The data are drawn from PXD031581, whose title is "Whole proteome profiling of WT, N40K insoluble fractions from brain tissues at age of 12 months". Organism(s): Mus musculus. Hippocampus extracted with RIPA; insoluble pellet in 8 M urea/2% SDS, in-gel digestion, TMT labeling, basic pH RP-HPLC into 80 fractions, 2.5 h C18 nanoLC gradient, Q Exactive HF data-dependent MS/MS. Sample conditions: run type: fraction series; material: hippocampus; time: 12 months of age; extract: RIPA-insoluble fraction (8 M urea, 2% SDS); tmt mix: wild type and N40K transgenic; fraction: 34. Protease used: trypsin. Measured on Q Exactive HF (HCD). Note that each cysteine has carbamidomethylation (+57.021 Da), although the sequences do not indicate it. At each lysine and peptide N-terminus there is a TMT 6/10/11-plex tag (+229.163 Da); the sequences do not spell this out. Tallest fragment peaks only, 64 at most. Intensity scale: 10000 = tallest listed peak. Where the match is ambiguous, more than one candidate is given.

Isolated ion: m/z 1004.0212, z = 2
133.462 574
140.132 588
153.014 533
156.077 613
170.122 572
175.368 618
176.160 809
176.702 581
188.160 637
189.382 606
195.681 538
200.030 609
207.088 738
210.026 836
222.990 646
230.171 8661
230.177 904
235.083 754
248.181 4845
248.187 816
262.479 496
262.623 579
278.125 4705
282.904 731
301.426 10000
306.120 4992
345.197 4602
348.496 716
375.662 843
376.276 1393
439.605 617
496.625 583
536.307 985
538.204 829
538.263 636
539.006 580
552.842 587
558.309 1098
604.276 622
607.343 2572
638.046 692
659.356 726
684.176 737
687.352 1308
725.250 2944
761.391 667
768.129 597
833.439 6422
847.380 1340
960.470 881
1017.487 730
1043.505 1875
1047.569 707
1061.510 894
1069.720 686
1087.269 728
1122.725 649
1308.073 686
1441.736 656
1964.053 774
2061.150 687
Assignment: DVNECLTIPEACK
Confidence: 0.99
Runners-up: none
Mods: only the fixed ones
Chemical formula: C79[13C]8H145N19[15N]2O28S2
Calculated mass: 2006.0218 Da
Precursor mass error: +3.0 ppm
From protein: EGF-containing fibulin-like extracellular matrix protein 2 (Efemp2, Q9WVJ9)
Protein positions: 54-66
Neutral mass: 2006.028 Da
Order not fixed by the main ion series: V2-N3, P9-E10
Explained peaks: 230.171 is tag ion; 345.197 is b1; 376.276 is y1; 536.307 is y2; 558.309 is b3; 607.343 is y3; 659.356 is a4; 687.352 is b4; 833.439 is y5; 847.380 is b5; 960.470 is b6; 1043.505 is b7-H2O; 1047.569 is y7; 1061.510 is b7